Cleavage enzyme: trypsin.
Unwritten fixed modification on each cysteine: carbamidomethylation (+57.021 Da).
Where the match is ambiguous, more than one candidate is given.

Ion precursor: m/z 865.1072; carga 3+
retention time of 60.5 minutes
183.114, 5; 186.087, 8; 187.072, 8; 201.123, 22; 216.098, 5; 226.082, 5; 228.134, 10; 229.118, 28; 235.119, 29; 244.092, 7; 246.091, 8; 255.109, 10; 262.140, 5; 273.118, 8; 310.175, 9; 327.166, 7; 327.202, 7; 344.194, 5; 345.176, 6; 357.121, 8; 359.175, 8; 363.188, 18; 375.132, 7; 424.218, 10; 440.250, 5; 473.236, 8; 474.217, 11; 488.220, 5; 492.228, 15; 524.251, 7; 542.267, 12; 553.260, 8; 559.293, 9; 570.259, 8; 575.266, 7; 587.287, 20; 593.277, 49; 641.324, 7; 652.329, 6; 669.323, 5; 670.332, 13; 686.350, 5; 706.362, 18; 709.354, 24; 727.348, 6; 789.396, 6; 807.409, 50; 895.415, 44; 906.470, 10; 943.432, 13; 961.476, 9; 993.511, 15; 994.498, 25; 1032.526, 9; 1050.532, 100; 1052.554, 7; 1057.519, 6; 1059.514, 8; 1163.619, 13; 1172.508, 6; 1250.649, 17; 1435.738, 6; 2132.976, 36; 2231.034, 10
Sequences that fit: {"VEMNLVTSQGVGQSIGSVTITETDK": "99%"}
PTMs: none
Explained intensity: 65%
Bonds covered: 16 of 24
Order not fixed by the main ion series: V1-E2, M3-L5, T7-G10, G12-Q13, D24-K25
Annotation: int. QG = 186.087; a2+ = 201.123; int. SQ = 216.098; int. NL = 228.134; b2+ = 229.118; int. MN = 246.091; int. SQG-H2O = 255.109; y2+ = 262.140; int. SQG = 273.118; int. NLV = 327.202; y3-H2O+ = 345.176; int. EMN-H2O = 357.121; int. MNL = 359.175; y3+ = 363.188; int. EMN = 375.132; y4-H2O+ = 474.217; int. EMNL = 488.220; y4+ = 492.228; a5+ = 559.293; b5-NH3+ = 570.259; y5-H2O+ = 575.266; b5+ = 587.287; y5+ = 593.277; b6-NH3+ = 669.323; b6+ = 686.350; y6+ = 706.362; y14-H2O++ = 709.354; y7-H2O+ = 789.396; y7+ = 807.409; y8+ = 906.470; y9+ = 993.511; y10-H2O+ = 1032.526; y10+ = 1050.532; b10+ = 1059.514; y11+ = 1163.619; y12+ = 1250.649; y14+ = 1435.738